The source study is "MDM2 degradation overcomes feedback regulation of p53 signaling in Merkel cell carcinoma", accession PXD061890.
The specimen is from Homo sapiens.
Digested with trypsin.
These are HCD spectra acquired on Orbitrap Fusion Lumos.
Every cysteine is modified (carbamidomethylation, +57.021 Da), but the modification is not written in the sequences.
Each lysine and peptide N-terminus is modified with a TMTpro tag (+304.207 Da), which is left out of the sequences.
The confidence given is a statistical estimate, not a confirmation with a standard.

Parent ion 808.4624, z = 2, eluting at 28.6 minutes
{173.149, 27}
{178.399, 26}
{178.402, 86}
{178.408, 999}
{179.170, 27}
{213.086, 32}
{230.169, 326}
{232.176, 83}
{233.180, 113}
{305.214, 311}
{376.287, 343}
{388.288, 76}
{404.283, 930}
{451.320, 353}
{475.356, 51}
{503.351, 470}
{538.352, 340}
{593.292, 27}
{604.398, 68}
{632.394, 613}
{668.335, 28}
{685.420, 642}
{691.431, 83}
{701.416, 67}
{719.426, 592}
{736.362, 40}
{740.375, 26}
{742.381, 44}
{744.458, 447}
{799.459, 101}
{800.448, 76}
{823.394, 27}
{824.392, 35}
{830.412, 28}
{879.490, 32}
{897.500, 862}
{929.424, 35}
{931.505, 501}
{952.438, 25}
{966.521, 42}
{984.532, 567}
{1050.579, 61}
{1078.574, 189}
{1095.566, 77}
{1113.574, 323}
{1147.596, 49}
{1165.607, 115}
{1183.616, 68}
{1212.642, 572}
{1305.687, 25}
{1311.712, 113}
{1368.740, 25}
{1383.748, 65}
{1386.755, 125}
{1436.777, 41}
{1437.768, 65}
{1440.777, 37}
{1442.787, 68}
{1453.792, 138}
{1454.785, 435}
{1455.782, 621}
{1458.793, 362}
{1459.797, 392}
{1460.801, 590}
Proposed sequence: VVESPDFSK
Confidence: confident, 99%
Modified residues: only the fixed ones
Theoretical neutral mass: 1614.9114 Da
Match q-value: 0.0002
Taxon: Homo sapiens
Neutral mass: 1614.910 Da
Order not fixed by the main ion series: none
Fragment assignments:
int. PD	213.086
tag ion	305.214
a1	376.287
b1	404.283
y1	451.320
a2	475.356
b2	503.351
y2	538.352
a3	604.398
b3	632.394
y3	685.420
a4	691.431
b4-H2O	701.416
b4	719.426
p-H2O 2+	799.459
y4	800.448
y5-H2O	879.490
y5	897.500
b6	931.505
y6-H2O	966.521
y6	984.532
a7	1050.579
b7	1078.574
y7-H2O	1095.566
y7	1113.574
b8-H2O	1147.596
b8	1165.607
y8	1212.642